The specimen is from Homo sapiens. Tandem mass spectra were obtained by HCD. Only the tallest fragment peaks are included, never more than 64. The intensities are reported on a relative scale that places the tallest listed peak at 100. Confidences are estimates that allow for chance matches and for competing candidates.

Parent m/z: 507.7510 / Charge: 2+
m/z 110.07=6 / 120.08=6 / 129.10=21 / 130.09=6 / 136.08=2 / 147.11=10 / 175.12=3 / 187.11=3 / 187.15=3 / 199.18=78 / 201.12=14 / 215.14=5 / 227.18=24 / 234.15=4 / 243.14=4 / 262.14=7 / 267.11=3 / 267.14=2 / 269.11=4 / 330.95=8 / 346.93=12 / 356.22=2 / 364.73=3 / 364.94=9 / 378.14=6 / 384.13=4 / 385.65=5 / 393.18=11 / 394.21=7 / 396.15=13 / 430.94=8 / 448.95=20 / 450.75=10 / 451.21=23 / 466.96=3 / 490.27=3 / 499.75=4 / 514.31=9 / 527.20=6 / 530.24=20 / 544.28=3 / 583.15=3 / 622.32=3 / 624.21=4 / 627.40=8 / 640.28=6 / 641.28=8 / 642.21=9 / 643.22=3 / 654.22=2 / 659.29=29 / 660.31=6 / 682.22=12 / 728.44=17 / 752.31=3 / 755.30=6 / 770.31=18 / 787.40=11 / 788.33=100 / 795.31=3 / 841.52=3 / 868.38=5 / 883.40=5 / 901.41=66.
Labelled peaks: y1 147.11, y2 262.14, y3 393.18, y4 530.24, y5 659.29, y6 788.33, y7 901.41, y7^2 451.21, b2 227.18, b3 356.22, b5 622.32, b7 868.38, y1-H2O 129.10, y1-NH3 130.09, y5-H2O 641.28, y6-H2O 770.31, y7-H2O 883.40, a2 199.18, int LE-CO 215.14, int LE 243.14, int EH 267.11, int HM 269.11, int EEH-H2O 378.14, int HMD 384.13, int EEH 396.15, int EEHM 527.20, immonium H 110.07
Leading candidate: ILEEHMDK
P(correct): 99%
Runners-up: none
PTMs: none; Mass error: +2.2 ppm; Taxon: Homo sapiens; Measured neutral mass: 1013.487 Da